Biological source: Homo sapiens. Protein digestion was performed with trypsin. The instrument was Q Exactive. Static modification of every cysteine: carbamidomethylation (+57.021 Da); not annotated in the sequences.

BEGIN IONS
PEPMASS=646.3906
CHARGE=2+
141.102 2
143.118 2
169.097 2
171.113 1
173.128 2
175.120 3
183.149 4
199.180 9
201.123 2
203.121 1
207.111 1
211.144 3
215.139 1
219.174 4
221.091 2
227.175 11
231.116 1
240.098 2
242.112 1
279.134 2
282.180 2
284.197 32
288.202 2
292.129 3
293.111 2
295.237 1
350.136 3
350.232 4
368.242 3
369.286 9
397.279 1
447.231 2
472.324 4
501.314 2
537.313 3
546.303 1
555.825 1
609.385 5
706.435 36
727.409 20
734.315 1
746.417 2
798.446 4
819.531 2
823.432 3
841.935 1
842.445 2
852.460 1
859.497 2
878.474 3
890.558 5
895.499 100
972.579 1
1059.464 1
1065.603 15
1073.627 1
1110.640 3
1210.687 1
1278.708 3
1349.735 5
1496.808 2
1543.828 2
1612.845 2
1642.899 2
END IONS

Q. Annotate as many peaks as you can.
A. {"int PA-CO": 141.102, "int LG-CO": 143.118, "int PA": 169.097, "int LG": 171.113, "y1": 175.120, "int LP-CO": 183.149, "a2": 199.180, "int LP": 211.144, "b2": 227.175, "int LPA": 282.180, "b3": 284.197, "y2": 288.202, "a4": 369.286, "b4": 397.279, "y4": 501.314, "y6": 727.409, "y7": 798.446, "y8-NH3": 878.474, "y8": 895.499, "y10": 1065.603}

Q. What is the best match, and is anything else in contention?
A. ILGLPAPEVNLR
Confidence: 0.99
Competing matches: nothing close

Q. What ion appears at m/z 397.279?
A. It is b4 at m/z 397.279: the first 4 residues (ILGL), charge 1+.

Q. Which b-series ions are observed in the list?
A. b2, b3 and b4.

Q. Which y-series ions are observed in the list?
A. y1, y2, y4, y6, y7, y8 and y10.